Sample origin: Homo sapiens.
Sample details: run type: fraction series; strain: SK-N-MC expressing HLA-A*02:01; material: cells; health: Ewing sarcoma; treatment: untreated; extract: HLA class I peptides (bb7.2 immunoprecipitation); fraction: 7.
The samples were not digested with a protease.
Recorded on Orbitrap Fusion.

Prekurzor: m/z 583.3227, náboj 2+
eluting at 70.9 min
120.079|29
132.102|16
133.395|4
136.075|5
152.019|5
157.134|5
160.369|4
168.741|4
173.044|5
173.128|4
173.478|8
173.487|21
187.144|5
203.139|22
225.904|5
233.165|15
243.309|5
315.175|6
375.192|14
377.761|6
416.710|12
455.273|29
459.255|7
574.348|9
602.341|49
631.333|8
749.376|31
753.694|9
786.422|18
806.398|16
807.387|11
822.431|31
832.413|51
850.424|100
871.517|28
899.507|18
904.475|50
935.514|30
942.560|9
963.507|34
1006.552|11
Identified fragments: y1 +L (132.102); y2 +A (203.139); b4 (455.273); b5 +F (602.341); b6 +M[+15.9949] (749.376); b6^2+ (375.192); b7 +T (850.424); b8 +L (963.507); b7-CH4SO (786.422); b7-H2O (832.413); b7-H2O^2+ (416.710); b8-CH4SO (899.507); a5 (574.348); a7 (822.431); a8 (935.514); imm(F) (120.079)
Top hit: RLGQFM[+15.9949]TLAL
Chance of being right: 99%
Modifications: oxidation on M6
Molecular formula: C52H88N14O14S
Calculated mass: 1164.6325 Da
Matched intensity: 66%
Bonds covered: 6 of 9
Protein: Stanniocalcin-2 (STC2, O76061)
Protein's organism: Homo sapiens
Measured neutral mass: 1164.631 Da